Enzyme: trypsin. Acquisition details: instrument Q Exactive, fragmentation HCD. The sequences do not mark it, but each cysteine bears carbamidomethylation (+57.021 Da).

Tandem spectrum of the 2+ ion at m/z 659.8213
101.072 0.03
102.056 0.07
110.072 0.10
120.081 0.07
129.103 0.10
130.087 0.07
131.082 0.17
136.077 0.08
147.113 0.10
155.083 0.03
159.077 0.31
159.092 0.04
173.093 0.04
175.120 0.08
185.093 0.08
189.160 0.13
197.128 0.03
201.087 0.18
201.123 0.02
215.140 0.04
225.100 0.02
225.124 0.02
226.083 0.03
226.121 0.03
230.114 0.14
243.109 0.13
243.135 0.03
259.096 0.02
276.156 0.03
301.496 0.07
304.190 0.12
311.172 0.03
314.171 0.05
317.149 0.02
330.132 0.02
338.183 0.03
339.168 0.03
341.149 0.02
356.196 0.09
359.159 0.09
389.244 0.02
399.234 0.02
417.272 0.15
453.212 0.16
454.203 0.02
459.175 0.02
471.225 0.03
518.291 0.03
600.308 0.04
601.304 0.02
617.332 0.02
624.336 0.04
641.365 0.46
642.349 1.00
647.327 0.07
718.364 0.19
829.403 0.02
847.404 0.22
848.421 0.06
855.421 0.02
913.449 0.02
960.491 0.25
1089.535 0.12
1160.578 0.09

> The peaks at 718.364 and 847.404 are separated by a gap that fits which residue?
Delta = 129.040; match: glutamate (E) (residue mass 129.043).

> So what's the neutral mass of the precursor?
1317.628 Da, i.e. (m/z − 1.00728) × 2.

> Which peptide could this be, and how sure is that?
SAAELEAEEIEK 0.99

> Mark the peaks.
{"159.077": "b2", "960.491": "y8", "847.404": "y7", "718.364": "y6", "131.082": "a2", "230.114": "b3", "1089.535": "y9", "129.103": "y1-H2O", "147.113": "y1", "359.159": "b4", "1160.578": "y10", "647.327": "y5", "102.056": "imm. E", "130.087": "y1-NH3", "314.171": "int AEL", "276.156": "y2", "389.244": "y3", "341.149": "b4-H2O", "829.403": "y7-H2O", "459.175": "int EAEE", "330.132": "int EAE"}